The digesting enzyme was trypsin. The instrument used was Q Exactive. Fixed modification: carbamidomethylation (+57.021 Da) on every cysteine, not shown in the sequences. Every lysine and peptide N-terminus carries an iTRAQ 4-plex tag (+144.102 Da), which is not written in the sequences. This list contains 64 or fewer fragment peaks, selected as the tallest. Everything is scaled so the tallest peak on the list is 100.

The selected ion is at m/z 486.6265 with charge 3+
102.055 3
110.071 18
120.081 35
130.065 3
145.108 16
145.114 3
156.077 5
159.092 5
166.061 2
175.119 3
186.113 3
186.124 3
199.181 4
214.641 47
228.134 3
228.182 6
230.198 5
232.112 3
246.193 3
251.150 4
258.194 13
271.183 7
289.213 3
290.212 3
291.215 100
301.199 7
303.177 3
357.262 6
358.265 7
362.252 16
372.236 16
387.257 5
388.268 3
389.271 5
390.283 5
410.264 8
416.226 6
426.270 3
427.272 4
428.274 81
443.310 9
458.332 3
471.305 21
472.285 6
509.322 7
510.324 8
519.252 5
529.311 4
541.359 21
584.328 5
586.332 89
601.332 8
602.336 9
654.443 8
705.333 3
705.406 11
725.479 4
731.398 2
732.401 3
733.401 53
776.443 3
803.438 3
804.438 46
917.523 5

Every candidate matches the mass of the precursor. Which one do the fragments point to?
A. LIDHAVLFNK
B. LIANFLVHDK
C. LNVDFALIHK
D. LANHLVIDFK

The answer is C, LNVDFALIHK.

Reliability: 0.99
Fragment ions: {"291.215": "y(1)", "586.332": "b(4)", "428.274": "y(2)", "733.401": "b(5)", "214.641": "y(2)^2", "804.438": "b(6)", "120.081": "immonium F", "471.305": "b(3)", "541.359": "y(3)", "110.071": "immonium H", "372.236": "b(2)", "145.108": "tag ion", "258.194": "b(1)", "705.406": "a(5)", "443.310": "a(3)", "654.443": "y(4)", "410.264": "y(2)-H2O", "271.183": "y(3)^2", "230.198": "a(1)", "917.523": "b(7)", "251.150": "IH internal", "725.479": "y(5)", "776.443": "a(6)"}